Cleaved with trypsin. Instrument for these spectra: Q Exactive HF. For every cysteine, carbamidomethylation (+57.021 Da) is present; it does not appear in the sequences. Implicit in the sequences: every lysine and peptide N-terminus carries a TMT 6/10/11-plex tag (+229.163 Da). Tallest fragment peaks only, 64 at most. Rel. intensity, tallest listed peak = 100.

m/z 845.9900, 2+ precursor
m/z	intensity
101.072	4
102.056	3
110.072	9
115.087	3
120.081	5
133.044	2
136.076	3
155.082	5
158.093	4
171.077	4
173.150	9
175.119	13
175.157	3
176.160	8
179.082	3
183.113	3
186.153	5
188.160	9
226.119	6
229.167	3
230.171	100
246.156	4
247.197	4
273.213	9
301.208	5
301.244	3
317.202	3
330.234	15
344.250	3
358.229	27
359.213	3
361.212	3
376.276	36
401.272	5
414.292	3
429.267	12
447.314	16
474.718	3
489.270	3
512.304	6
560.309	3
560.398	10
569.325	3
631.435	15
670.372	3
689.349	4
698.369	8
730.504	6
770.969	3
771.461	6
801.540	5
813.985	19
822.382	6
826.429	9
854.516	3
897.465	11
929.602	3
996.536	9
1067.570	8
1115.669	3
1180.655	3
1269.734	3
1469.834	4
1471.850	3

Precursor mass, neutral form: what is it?
1689.965 Da, which is the difference m/z − 1.00728 multiplied by 2.

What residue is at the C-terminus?
That is lysine (K).

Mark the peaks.
immonium Q = 101.072, immonium E = 102.056, intact tag = 230.171, a1 = 330.234, b1 = 358.229, y1 = 376.276, y6++ = 401.272, b2 = 429.267, y2 = 447.314, b3-CH4SO = 512.304, y3 = 560.398, b4-CH4SO = 569.325, y4 = 631.435, b5-CH4SO = 698.369, y5 = 730.504, y6 = 801.540, prec-CH4SO++ = 813.985, b6-CH4SO = 826.429, b7-CH4SO = 897.465, y7 = 929.602, b8-CH4SO = 996.536, b9-CH4SO = 1067.570, y9 = 1115.669, b10-CH4SO = 1180.655, y11-CH4SO = 1269.734

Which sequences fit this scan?
QAM[Oxidation]GEQAVALAK
Probability: 90%

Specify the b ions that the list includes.
b1 and b2.

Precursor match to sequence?
Expected m/z 845.9817; deviation +9.8 ppm.

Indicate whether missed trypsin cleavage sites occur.
There are none.

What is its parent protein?
Propionyl-CoA carboxylase alpha chain, mitochondrial (Pcca, Q91ZA3), residues 310 to 321.